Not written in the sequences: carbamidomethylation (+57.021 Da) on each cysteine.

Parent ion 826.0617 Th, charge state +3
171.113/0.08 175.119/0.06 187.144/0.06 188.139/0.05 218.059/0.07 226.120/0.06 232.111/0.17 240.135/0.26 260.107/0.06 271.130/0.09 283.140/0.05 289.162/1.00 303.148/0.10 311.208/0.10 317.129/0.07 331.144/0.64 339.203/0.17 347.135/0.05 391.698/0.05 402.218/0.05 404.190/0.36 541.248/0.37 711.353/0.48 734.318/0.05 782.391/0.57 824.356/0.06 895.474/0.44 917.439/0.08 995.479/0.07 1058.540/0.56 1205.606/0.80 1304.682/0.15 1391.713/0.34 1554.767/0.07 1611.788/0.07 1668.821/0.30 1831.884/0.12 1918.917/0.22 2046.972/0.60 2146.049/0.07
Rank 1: LGCVGASYGGYSVFYLAGIHN[Deamidated]NR
Confidence: very likely
Modifications: deamidation on N21; Formula: C111H162N30O33S; Theoretical neutral mass: 2475.1641 Da; Share of listed intensity explained: 88%; Backbone bonds with an ion: 20 of 22; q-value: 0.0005; Protein: Dipeptidyl aminopeptidase/acylaminoacyl peptidase (SAMN05444388_111135, A0A1M5THK4)
Fragment ions: 289.16 is y2+, 1205.61 is y10+, 331.14 is b3+, 2046.97 is y19+, 782.39 is y7+, 1058.54 is y9+, 711.35 is y6+, 895.47 is y8+, 541.25 is y4+, 404.19 is y3+, 1391.71 is y12+, 1668.82 is y15+, 1918.92 is y17+, 232.11 is CV-CO internal, 1304.68 is y11+, 1831.88 is y16+, 303.15 is a3+, 271.13 is y4++, 171.11 is b2+, 218.06 is GC internal, 1611.79 is y14+, 995.48 is y18++, 2146.05 is y20+, 1554.77 is y13+, 317.13 is GCV internal, 175.12 is y1+, 260.11 is CV internal, 391.70 is y7++

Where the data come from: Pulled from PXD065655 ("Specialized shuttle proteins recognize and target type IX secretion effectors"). The specimen is from Flavobacterium johnsoniae. Sample conditions: strain: CJ1827 (streptomycin-resistant derivative of ATCC 17061); material: cell lysate; medium: Casitone Yeast Extract (CYE); extract: anti-GFP co-immunoprecipitation after DSSO cross-linking. Protease for the digest: trypsin. The mass spectrometer was Q Exactive Plus. Peaks come from MaxQuant's processed lists, in which most multiply charged fragments are given as 1+.